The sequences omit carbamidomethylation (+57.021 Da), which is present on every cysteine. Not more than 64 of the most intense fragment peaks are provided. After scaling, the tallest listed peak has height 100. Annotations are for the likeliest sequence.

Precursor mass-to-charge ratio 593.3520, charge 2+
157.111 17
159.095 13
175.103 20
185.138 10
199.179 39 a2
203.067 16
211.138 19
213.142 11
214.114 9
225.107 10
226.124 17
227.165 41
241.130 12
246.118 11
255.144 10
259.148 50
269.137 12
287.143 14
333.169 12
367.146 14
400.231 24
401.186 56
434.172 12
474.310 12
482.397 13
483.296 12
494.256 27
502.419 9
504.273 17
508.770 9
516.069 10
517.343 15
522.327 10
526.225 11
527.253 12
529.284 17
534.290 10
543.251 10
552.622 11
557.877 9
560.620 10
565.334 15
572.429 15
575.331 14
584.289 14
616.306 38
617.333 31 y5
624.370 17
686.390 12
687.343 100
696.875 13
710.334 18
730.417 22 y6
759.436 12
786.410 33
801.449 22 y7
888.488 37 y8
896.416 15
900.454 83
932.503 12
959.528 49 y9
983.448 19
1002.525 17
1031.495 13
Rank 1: LLASALLNQSR - almost certain
Modified residues: none
Formula: C51H92N16O16
Protein's organism: Toxoplasma gondii
Precursor neutral mass: 1184.689 Da

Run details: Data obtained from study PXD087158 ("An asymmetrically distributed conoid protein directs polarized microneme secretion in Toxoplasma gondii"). Source species: Toxoplasma gondii ME49. Sample conditions: extract: streptavidin enrichment of biotinylated proteins, in-gel tryptic digest. The peptides result from digestion with trypsin.